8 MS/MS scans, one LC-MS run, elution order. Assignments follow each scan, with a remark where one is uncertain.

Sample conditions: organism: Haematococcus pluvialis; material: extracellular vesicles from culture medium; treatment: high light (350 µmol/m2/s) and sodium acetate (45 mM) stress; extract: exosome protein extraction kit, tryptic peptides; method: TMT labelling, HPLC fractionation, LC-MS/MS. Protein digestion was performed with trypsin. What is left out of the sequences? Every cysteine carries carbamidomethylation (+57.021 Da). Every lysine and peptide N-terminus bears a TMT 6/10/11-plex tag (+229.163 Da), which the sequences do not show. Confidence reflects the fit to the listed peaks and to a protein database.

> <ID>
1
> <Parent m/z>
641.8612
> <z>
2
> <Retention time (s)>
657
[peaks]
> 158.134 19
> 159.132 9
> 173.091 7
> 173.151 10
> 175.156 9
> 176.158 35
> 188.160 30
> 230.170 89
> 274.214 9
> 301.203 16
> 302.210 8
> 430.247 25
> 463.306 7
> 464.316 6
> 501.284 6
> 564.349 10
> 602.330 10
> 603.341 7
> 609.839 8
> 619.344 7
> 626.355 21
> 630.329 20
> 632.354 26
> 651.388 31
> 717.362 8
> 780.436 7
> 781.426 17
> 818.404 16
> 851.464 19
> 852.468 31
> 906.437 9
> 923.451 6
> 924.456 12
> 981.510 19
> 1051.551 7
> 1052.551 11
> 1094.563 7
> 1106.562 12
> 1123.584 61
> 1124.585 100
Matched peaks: [(463.306, "y(2) +SK"), (564.349, "y(3) +T"), (651.388, "y(4) +S"), (780.436, "y(5) +E"), (851.464, "y(6) +A"), (301.203, "b(1) +A"), (430.247, "b(2) +E"), (501.284, "b(3) +A"), (630.329, "b(4) +E"), (717.362, "b(5) +S"), (818.404, "b(6) +T"), (602.330, "a(4)"), (632.354, "p-NH3++"), (230.170, "tag ion"), (852.468, "y(6) isotope")]
Ranking:
- AEAESTSK via the M+2 peak (99%)

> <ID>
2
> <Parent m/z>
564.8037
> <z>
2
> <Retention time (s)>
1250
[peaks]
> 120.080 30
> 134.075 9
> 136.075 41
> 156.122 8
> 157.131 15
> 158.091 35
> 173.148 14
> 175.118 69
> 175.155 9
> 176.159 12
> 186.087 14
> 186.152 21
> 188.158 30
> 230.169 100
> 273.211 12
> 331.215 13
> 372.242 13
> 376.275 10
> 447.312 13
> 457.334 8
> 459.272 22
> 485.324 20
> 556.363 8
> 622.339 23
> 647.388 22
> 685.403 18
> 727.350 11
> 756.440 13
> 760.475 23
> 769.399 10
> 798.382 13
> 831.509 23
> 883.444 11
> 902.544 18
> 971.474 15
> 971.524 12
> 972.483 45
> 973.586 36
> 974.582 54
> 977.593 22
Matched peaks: [(175.118, "y(1) +R"), (727.350, "y(6)"), (798.382, "y(7) +A"), (331.215, "b(1) +T"), (459.272, "b(3) +AG"), (622.339, "b(4) +Y"), (769.399, "b(5) +F"), (883.444, "b(6) +N"), (158.091, "y(1)-NH3"), (120.080, "immonium F"), (136.075, "immonium Y"), (230.169, "tag ion")]
Ranking:
- TAGYFNAR (99%)

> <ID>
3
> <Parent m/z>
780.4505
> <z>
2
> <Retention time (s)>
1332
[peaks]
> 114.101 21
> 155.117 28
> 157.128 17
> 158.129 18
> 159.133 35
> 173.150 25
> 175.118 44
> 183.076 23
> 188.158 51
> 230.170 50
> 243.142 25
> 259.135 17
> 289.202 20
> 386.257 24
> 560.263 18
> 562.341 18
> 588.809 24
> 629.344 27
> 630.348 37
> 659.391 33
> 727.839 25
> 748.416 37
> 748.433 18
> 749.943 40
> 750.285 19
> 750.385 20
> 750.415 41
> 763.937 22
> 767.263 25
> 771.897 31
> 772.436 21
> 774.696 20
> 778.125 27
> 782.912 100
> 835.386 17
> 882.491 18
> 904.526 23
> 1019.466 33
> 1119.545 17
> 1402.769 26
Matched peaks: [(386.257, "b(2) +GV"), (629.344, "b(5) +AGD"), (230.170, "tag ion"), (630.348, "b(5) isotope")]
Ranking:
- GVAGDNIAGGAAK via the M+1 peak (30%)
- TNILTAAESALAR (20%)
More than one sequence is compatible with the scan.

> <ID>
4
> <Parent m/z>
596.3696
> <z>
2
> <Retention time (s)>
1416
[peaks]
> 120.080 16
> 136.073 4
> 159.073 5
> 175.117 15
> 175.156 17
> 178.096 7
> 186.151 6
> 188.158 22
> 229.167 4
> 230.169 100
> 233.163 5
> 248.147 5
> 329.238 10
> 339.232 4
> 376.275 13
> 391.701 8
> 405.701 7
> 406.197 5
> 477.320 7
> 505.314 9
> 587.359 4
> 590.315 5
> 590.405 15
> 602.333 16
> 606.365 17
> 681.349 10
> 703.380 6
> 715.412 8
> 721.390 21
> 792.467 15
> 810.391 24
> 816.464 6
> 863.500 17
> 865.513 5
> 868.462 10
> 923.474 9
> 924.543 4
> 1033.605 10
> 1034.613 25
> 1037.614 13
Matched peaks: [(376.275, "y(1) +K"), (477.320, "y(2) +T"), (590.405, "y(3) +I"), (792.467, "y(5) +SD"), (863.500, "y(6) +A"), (329.238, "b(1) +V"), (602.333, "b(4) +ASD"), (715.412, "b(5) +I"), (816.464, "b(6) +T"), (587.359, "p-H2O++"), (230.169, "tag ion")]
Ranking:
- VASDITK (98%)

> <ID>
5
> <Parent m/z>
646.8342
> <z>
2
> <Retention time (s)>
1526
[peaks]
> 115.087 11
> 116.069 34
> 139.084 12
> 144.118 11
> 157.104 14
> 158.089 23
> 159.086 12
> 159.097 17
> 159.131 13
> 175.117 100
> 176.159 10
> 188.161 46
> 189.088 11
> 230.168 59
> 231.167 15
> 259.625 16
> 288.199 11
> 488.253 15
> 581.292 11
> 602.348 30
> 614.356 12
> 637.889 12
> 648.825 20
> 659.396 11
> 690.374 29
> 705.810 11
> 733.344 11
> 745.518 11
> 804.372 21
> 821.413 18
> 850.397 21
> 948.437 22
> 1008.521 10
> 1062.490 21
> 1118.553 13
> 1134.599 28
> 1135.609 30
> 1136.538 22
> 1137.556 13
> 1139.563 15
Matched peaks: [(175.117, "y(1) +R"), (288.199, "y(2) +L"), (733.344, "b(4)"), (804.372, "b(5) +A"), (230.168, "tag ion")]
Ranking:
- CDEVAEALR via the M+1 peak (75%)

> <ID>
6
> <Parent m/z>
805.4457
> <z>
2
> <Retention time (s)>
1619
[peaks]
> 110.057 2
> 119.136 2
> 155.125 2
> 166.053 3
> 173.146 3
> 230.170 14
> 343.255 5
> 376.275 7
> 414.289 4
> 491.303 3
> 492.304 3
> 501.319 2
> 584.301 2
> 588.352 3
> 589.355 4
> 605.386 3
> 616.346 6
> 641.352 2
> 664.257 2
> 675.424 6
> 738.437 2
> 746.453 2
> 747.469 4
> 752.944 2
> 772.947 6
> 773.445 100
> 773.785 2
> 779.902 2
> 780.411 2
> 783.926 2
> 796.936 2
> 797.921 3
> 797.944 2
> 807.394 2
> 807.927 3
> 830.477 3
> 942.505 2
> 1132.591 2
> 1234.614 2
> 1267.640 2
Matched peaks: [(376.275, "y(1) +K"), (491.303, "y(2) +D"), (675.424, "y(4) +AI"), (746.453, "y(5) +A"), (1267.640, "y(10)"), (343.255, "b(1) +I"), (414.289, "b(2) +A"), (501.319, "b(3) +S"), (616.346, "b(4) +D"), (1234.614, "b(10)"), (830.477, "y(6)-NH3"), (942.505, "b(8)-CH4SO"), (588.352, "a(4)"), (773.445, "p-CH4SO++"), (796.936, "p-NH3++"), (230.170, "tag ion")]
Ranking:
- IASDM[Oxidation]TAAIDK (99%)

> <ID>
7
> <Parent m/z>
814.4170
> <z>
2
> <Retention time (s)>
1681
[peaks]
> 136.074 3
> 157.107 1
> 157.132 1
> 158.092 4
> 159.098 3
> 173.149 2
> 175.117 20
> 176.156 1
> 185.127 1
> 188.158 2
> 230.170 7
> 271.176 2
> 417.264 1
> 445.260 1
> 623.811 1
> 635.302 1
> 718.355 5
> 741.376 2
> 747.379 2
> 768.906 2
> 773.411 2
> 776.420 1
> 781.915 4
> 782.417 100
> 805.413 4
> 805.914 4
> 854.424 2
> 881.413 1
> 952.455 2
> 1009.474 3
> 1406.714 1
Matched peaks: [(175.117, "y(1) +R"), (445.260, "b(3) +SGA"), (718.355, "b(6) +SGE"), (881.413, "b(7) +Y"), (952.455, "b(8) +A"), (1009.474, "b(9) +G"), (157.107, "y(1)-H2O"), (158.092, "y(1)-NH3"), (271.176, "y(2)-NH3"), (417.264, "a(3)"), (782.417, "p-CH4SO++"), (805.413, "p-H2O++"), (136.074, "immonium Y"), (230.170, "tag ion"), (805.914, "p-H2O++ isotope")]
Ranking:
- SGASGEYAGLM[Oxidation]AIR (90%)

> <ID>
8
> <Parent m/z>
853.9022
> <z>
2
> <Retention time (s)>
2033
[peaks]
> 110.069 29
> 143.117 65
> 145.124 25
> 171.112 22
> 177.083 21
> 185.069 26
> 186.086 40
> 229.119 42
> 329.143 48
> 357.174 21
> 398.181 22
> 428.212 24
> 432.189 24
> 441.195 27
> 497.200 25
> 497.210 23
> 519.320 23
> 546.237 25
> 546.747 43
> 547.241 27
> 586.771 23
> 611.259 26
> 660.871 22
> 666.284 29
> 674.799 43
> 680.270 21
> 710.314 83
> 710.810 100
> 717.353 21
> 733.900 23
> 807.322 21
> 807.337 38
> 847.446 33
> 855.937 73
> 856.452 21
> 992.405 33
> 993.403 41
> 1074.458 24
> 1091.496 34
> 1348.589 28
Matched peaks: [(807.337, "b(4)"), (992.405, "b(6) +GQ"), (1091.496, "b(7) +V"), (1348.589, "b(9) +EQ"), (171.112, "y(2)-H2O"), (1074.458, "b(7)-NH3"), (993.403, "b(6) isotope")]
Ranking:
- CCEQGQVEQAVGL (80%)